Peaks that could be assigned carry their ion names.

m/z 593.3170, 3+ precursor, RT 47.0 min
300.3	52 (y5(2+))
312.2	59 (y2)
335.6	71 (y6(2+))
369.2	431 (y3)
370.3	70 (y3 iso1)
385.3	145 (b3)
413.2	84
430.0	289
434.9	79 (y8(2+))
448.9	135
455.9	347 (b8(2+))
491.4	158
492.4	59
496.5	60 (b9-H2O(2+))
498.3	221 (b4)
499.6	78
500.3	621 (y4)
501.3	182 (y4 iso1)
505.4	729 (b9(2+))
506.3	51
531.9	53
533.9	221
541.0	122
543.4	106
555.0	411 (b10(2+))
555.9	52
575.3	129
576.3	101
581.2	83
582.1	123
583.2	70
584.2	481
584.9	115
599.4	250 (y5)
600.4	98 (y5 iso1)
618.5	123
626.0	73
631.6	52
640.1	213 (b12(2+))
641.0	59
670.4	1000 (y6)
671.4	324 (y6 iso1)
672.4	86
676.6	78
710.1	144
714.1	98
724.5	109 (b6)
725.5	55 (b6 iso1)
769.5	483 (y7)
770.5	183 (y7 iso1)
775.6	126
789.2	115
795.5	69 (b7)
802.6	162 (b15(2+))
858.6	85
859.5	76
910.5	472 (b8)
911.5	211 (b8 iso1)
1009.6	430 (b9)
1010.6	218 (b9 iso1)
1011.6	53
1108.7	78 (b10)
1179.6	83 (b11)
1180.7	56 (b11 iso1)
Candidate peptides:
1) LRDIPEADVVAVMGHR - almost certain, 99%
Elemental formula: C76H128N24O23S | Calculated monoisotopic mass: 1776.9305 Da | Mass error: -0.7 ppm | Share of listed intensity explained: 68% | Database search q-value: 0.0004 | Neutral mass: 1776.929 Da

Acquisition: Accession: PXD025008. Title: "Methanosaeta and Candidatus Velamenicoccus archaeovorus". Sample conditions: run type: fraction series; organism: Methanosaeta and Candidatus Velamenicoccus archaeovorus (enrichment culture); material: cells; medium: methanogenic medium with limonene as carbon source; fraction: gel slice 10. The proteins underwent trypsin digestion. Tandem mass spectra were obtained on LTQ Orbitrap Velos by means of CID fragmentation. Fragment tolerance: 0.5 m/z.